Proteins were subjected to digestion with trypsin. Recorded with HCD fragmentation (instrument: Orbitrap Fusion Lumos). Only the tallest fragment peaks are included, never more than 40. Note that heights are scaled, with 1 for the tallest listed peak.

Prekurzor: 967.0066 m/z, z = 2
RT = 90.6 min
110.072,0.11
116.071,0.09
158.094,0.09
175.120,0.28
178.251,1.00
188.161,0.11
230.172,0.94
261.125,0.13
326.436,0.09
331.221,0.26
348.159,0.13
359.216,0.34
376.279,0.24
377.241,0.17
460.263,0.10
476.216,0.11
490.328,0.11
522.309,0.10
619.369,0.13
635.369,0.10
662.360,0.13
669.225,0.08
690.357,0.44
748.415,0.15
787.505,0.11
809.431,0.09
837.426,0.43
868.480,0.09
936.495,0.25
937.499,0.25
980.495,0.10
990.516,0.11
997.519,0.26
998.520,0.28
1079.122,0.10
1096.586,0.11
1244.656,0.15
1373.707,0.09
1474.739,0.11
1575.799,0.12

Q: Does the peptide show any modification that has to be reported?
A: Yes, list a TMT 6/10/11-plex tag on the N-terminus.

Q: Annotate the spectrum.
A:
cleaved tag	230.172
b_4	690.357
b_5	837.426
b_1	359.216
y_8 iso1	998.520
y_1	175.120
y_8	997.519
a_1	331.221
b_6 iso1	937.499
b_6	936.495
a_4	662.360
int PYS	348.159
y_9	1096.586
int PYSQ	476.216
y_4	522.309
y_8-NH3	980.495
b_2	460.263
a_5	809.431
y_1-NH3	158.094

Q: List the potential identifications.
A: [TMT6plex]-ETTEFVPYSQAYIR, 0.99